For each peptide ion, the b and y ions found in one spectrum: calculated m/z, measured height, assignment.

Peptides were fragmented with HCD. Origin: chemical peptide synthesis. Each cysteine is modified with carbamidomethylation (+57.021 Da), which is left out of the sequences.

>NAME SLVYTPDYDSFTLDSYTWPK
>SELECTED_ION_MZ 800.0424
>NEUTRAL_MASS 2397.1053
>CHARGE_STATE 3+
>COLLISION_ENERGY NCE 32
 Product m/z   I(rel) [%]   Annotation
======================================
    1257.615            8         y10+
    1110.547           24          y9+
    1049.968            9        y17++
    1009.499           41          y8+
     896.415           70          y7+
     781.388           26          y6+
     531.293            8          y4+
     430.245           32          y3+
     300.192           27          b3+
     244.166          100          y2+
     201.123           95          b2+
     147.113           26          y1+
$$$$

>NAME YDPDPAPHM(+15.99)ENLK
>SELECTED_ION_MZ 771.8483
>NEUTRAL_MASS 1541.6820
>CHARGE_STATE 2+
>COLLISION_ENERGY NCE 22
 Product m/z   I(rel) [%]   Annotation
======================================
    1396.584            1         b12+
    1264.599            1         y11+
    1167.546            1         y10+
    1052.519           11          y9+
    1040.414            1          b9+
     955.467            1          y8+
     893.379            1          b8+
     884.429            8          y7+
     787.377            1          y6+
     698.796            1        b12++
     690.317            4        y12++
     659.267            4          b6+
     650.318            1          y5+
     632.803          100        y11++
     588.230            1          b5+
     584.277            1        y10++
     526.763           26         y9++
     503.282            1          y4+
     491.177            5          b4+
     478.237            1         y8++
     447.193            1         b8++
     442.718            1         y7++
     376.150            1          b3+
     374.240            1          y3+
     279.098            3          b2+
     260.197            1          y2+
     147.113            1          y1+
$$$$

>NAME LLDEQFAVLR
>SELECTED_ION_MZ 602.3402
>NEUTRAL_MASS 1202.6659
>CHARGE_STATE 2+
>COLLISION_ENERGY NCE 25
 Product m/z   I(rel) [%]   Annotation
======================================
    1090.589            9          y9+
    1029.562            1          b9+
     977.505          100          y8+
     916.477            3          b8+
     862.478           19          y7+
     817.409            2          b7+
     746.372            3          b6+
     733.436           24          y6+
     605.377           38          y5+
     599.304            6          b5+
     545.798           12         y9++
     489.256            3         y8++
     471.245            8          b4+
     458.309           25          y4+
     431.743            1         y7++
     387.271           15          y3+
     367.221            2         y6++
     342.202           23          b3+
     303.192            1         y5++
     288.203           20          y2+
     227.175           59          b2+
     175.119           11          y1+
$$$$

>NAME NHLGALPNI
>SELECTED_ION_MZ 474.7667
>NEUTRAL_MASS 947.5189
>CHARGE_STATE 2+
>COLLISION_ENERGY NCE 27
 Product m/z   I(rel) [%]   Annotation
======================================
     817.432           19          b8+
     703.389            3          b7+
     606.336          100          b6+
     493.252           39          b5+
     422.215            3          b4+
     365.193           11          b3+
     352.198            5         b7++
     343.198           45          y3+
     303.672            2         b6++
     252.109           15          b2+
     246.145            7          y2+
     132.102           12          y1+
$$$$